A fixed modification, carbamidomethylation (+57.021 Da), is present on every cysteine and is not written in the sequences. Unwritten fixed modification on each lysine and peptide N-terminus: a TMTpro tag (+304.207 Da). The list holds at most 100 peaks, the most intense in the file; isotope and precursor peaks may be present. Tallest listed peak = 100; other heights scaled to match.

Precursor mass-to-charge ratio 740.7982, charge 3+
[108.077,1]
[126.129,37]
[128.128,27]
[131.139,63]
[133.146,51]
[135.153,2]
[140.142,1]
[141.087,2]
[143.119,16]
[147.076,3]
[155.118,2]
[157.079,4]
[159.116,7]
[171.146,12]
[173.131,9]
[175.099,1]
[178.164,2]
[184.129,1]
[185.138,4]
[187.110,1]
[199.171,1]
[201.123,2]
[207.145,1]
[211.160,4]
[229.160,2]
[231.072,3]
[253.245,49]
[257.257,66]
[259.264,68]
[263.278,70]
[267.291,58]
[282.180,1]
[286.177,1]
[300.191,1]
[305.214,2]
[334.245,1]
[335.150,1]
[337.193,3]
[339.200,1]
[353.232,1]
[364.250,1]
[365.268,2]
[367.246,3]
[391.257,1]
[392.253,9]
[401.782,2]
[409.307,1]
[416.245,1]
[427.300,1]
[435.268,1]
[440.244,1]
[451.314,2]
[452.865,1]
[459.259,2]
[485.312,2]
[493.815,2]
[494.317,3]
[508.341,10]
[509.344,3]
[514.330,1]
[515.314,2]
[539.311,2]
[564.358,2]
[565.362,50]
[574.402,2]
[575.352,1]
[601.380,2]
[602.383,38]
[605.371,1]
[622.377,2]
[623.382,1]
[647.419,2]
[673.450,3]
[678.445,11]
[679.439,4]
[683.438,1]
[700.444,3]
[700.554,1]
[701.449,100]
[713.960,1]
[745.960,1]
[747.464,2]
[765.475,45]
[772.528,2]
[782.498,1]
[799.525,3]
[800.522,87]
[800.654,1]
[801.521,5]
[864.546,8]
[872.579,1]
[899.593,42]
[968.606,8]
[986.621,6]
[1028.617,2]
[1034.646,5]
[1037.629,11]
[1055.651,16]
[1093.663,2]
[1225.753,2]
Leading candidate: SPLVVVSSLGLVSLGGK
Posterior probability: 99%
Alternative assignments: nothing close
Molecular formula: C89[13C]14H180N20[15N]4O28
Calculated mass: 2219.3750 Da
Matched intensity: 57%
Cleavages seen: 12 of 16
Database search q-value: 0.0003
From protein: Serpin H1 (A0A8C2N2D8)
Position in protein: 69-85
Precursor neutral mass: 2219.373 Da
Specificity: one end was not made by the enzyme
Fragment assignments: 126.129 is tag reporter, 128.128 is tag reporter, 131.139 is tag reporter, 133.146 is tag reporter, 135.153 is tag reporter, 201.123 is internal-SL, 282.180 is internal-LVS-H2O, 286.177 is internal-VVS, 300.191 is internal-LVS, 305.214 is cleaved tag, 364.250 is a(1), 451.314 is y(1), 508.341 is y(2), 509.344 is y(2) isotope, 565.362 is y(3), 602.383 is b(3), 678.445 is y(4), 683.438 is b(4)-H2O, 701.449 is b(4), 747.464 is y(5)-H2O, 765.475 is y(5), 772.528 is a(5), 782.498 is b(5)-H2O, 800.522 is b(5), 801.521 is b(5) isotope, 864.546 is y(6), 899.593 is b(6), 968.606 is b(7)-H2O, 986.621 is b(7), 1034.646 is y(8), 1055.651 is b(8)-H2O, 1225.753 is b(10)-H2O

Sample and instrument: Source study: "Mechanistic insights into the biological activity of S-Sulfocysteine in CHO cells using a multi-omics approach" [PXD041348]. Organism(s): Cricetulus griseus. Recorded for this sample: run type: fraction series; strain: CHO-K1 GS; material: cells; extract: tryptic peptides, high pH reversed-phase fraction; fraction: fraction 1. Digestion of the proteins employed trypsin. Data acquired on timsTOF Pro.